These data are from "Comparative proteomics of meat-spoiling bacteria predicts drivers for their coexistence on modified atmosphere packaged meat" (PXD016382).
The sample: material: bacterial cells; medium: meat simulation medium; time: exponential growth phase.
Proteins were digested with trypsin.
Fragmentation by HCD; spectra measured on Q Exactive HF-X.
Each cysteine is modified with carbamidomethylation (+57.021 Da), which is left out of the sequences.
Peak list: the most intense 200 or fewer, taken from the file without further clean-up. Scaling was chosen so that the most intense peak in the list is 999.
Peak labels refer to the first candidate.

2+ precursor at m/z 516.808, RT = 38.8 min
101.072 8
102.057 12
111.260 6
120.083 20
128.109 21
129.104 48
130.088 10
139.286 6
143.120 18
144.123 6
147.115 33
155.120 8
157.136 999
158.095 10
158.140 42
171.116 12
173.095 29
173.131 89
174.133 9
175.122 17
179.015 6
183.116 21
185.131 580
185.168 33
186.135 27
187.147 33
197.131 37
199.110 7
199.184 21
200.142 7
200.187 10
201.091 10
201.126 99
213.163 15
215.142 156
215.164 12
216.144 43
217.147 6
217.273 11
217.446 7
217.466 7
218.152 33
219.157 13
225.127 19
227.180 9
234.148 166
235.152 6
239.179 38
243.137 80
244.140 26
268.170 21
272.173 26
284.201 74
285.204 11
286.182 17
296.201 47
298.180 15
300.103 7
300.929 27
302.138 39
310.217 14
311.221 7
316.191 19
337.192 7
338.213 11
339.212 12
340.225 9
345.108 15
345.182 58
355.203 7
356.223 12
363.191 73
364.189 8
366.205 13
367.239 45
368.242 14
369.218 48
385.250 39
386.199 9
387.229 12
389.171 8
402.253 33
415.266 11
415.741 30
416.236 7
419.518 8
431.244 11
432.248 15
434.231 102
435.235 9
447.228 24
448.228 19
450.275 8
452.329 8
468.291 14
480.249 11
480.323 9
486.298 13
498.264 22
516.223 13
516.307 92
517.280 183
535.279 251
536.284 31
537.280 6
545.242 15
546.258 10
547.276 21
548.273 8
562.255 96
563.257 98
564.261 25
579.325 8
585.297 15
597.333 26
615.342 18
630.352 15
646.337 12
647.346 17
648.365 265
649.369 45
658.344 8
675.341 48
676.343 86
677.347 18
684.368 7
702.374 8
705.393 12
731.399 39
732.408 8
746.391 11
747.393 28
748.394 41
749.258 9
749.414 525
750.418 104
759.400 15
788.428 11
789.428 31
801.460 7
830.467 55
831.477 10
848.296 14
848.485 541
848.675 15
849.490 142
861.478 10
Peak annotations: 157.136 is a2, 185.131 is b2, 848.485 is y8, 749.414 is y7, 648.365 is y6, 535.279 is y5, 234.148 is y2, 215.142 is int. TL, 849.490 is y8 M+1, 750.418 is y7 M+1, 434.231 is y4, 201.126 is int. VT, 173.131 is int. VT-CO, 284.201 is b3, 363.191 is y3, 345.182 is y3-H2O, 830.467 is y8-H2O, 129.104 is y1-H2O, 367.239 is b4-H2O, 649.369 is y6 M+1, 216.144 is int. TL M+1, 158.140 is a2 M+1, 731.399 is y7-H2O, 302.138 is int. TAE, 385.250 is b4, 197.131 is int. TL-H2O, 147.115 is y1, 185.168 is int. IV-CO, 187.147 is int. TL-CO, 536.284 is y5 M+1, 415.741 is y8-H2O^2, 173.095 is int. TA, 186.135 is b2 M+1, 183.116 is int. VT-H2O, 268.170 is int. LTA-H2O, 316.191 is int. TLT, 286.182 is int. LTA, 298.180 is int. TLT-H2O, 630.352 is y6-H2O, 213.163 is int. IV, 368.242 is b4-H2O M+1, 366.205 is y7-H2O^2, 102.057 is E immonium, 387.229 is int. TLTA, 285.204 is b3 M+1, 201.091 is int. AE, 831.477 is y8-H2O M+1, 130.088 is y1-NH3, 435.235 is y4 M+1, 480.323 is b5-H2O, 174.133 is int. VT-CO M+1, 389.171 is int. TAES, 732.408 is y7-H2O M+1, 416.236 is y8-NH3^2, 235.152 is y2 M+1, 217.147 is int. TL M+2
Candidate sequences: {"AIVTLTAESK": "confident, 99%"}
Modified residues: none | Intensity explained: 73% | Backbone bonds with an ion: 8 of 9 | Measured neutral mass: 1031.601 Da | Stretches of unproven order: A1-I2